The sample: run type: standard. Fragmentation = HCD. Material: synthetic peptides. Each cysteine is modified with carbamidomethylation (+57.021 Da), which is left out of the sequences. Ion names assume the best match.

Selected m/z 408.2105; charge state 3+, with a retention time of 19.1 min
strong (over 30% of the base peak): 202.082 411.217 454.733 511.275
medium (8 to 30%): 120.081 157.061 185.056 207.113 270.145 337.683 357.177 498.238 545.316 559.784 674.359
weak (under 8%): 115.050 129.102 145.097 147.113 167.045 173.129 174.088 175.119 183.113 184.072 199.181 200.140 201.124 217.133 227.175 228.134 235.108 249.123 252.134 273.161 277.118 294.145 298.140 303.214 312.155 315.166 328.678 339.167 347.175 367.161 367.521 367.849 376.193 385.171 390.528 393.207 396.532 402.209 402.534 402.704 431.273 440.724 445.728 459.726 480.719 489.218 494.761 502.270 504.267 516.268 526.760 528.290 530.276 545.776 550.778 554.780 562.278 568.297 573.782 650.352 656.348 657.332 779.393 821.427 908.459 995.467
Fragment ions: y1 175.119 | y2 303.214 | y3 431.273 | y4 545.316 | y4++ 273.161 | y5 674.359 | y5++ 337.683 | y6 821.427 | y6++ 411.217 | y7 908.459 | y7++ 454.733 | y8++ 511.275 | y9++ 568.297 | b2 202.082 | b3 315.166 | y4-NH3 528.290 | y5-H2O 656.348 | y5-NH3 657.332 | y5-H2O++ 328.678 | y6-NH3++ 402.704 | y7-H2O++ 445.728 | y8-H2O++ 502.270 | y9-NH3++ 559.784 | b2-H2O 184.072 | b2-NH3 185.056 | b3-NH3 298.140 | b4-NH3 385.171 | a2 174.088 | prec-H2O+++ 402.209 | prec-NH3+++ 402.534 | LS-CO internal 173.129 | LS-H2O internal 183.113 | NL-CO internal 200.140 | LS internal 201.124 | SF-CO internal 207.113 | NL internal 228.134 | SF internal 235.108 | FE-CO internal 249.123 | FE internal 277.118 | Imm-F 120.081
Best hit: SNLSFENQKR
Estimated confidence: confident
Also possible: n/a
Theoretical neutral mass: 1221.6102 Da
Mass error: -0.4 ppm
Order not fixed by the main ion series: none